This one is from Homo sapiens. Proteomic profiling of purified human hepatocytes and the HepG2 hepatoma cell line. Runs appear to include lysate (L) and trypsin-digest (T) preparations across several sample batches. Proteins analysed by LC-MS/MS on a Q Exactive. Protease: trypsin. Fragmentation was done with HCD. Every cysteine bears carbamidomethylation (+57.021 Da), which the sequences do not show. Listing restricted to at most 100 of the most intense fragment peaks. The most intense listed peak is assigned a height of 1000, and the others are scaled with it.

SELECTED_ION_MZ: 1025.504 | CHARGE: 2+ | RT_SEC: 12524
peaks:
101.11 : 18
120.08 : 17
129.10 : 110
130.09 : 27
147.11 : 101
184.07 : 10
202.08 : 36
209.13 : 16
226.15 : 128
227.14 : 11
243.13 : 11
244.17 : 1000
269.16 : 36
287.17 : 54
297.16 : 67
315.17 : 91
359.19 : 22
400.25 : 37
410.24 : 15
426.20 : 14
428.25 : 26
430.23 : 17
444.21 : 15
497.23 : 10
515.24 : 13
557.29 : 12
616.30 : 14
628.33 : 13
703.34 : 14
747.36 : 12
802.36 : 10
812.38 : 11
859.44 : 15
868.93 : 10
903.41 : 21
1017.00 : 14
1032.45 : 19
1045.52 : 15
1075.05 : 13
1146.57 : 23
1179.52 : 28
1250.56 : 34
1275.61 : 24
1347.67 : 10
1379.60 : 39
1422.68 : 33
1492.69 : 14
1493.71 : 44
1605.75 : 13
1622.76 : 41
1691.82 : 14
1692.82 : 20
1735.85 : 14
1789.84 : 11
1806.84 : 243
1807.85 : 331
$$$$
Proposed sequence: GGSLIEAFETWRSWADPK [confident]
Modified residues: none
Molecular formula: C94H136N24O28
Share of listed intensity explained: 89%
Backbone bonds with an ion: 14 of 17
Organism: Homo sapiens
Observed mass: 2048.993 Da
Residues whose order the peaks leave open: G1-S3, S13-W14
Ion assignments: {"101.11": "imm K", "120.08": "imm F", "129.10": "y(1)-H2O+", "130.09": "y(1)-NH3+", "147.11": "y(1)+", "184.07": "b(3)-H2O+", "202.08": "b(3)+", "226.15": "y(2)-H2O+", "227.14": "y(2)-NH3+", "243.13": "int(IE)", "244.17": "y(2)+", "287.17": "a(4)+", "297.16": "b(4)-H2O+", "315.17": "b(4)+", "359.19": "y(3)+", "400.25": "a(5)+", "410.24": "b(5)-H2O+", "428.25": "b(5)+", "430.23": "y(4)+", "557.29": "b(6)+", "616.30": "int(WRSW)", "628.33": "b(7)+", "703.34": "y(6)+", "747.36": "y(12)++", "859.44": "y(7)+", "1017.00": "p-NH3++", "1045.52": "y(8)+", "1146.57": "y(9)+", "1275.61": "y(10)+", "1347.67": "b(12)+", "1422.68": "y(11)+", "1493.71": "y(12)+", "1622.76": "y(13)+", "1691.82": "b(15)+", "1692.82": "b(15)+ isotope", "1735.85": "y(14)+", "1806.84": "b(16)+", "1807.85": "b(16)+ isotope"}